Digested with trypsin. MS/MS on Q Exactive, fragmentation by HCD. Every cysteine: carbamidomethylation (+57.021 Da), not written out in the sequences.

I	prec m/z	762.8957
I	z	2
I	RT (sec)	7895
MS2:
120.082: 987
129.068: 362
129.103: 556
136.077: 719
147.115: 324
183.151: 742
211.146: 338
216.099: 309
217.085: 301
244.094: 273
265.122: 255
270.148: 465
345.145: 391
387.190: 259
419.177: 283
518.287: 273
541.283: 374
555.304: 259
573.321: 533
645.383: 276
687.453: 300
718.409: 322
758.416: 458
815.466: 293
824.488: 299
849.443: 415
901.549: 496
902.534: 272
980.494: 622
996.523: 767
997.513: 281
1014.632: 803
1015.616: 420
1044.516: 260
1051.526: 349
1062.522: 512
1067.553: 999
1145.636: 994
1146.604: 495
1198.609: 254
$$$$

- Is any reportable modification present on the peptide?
  No, none to report.

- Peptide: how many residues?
  Residues: 14.

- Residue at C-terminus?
  It is lysine (K).

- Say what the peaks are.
  immonium F 120.08; b(2) 129.07; y(1)-18 129.10; y(1) 147.12; a(3) 216.10; b(3) 244.09; b(4) 345.15; y(3)-18 387.19; y(4) 518.29; y(6) 718.41; y(7) 849.44; y(8) 996.52; y(9) 1067.55

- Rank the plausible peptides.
  GADTLAFMSLLEEK
Match confidence: confident, 99%

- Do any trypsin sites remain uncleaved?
  Count: 0.

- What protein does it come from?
  Metaxin-1 (MTX1, Q13505), residues 239 to 252.

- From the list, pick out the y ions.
  y1, y4, y6, y7, y8 and y9.